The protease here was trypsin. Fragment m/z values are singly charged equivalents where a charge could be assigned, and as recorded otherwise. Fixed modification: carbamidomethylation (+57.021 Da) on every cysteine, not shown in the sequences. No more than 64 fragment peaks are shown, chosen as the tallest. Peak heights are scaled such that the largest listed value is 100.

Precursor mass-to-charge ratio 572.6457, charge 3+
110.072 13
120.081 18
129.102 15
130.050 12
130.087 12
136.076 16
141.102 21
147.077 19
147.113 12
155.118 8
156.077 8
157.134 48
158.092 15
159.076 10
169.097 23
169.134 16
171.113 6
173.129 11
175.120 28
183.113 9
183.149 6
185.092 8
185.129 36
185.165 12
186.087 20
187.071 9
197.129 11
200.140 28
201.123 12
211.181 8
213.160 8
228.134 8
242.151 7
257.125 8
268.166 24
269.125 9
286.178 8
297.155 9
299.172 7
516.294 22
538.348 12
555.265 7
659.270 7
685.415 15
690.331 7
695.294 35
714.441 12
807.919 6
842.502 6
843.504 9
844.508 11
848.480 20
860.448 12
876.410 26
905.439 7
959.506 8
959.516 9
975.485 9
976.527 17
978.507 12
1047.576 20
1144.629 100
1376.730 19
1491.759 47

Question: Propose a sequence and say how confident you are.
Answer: IANATTPAQYFHLLR
Reliability: almost certain, 99%

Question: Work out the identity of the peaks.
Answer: H immonium at 110.072, F immonium at 120.081, Y immonium at 136.076, a2 at 157.134, y1-NH3 at 158.092, y1 at 175.120, b2 at 185.129, internal-ANA at 257.125, internal-PAQ at 297.155, b3 at 299.172, y4 at 538.348, y5 at 685.415, y6 at 848.480, y7-NH3 at 959.506, y8 at 1047.576, y9 at 1144.629

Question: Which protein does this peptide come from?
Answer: Probable 2-oxoglutarate dehydrogenase E1 component DHKTD1 homolog, mitochondrial (LOC118269921, A0A9R0F6R4, Spodoptera frugiperda), residues 735 to 749 (not unique: other genes encoding it, 1).

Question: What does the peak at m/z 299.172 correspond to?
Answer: The peak at m/z 299.172 comes from b3, that is, the first 3 residues (IAN), charge 1+.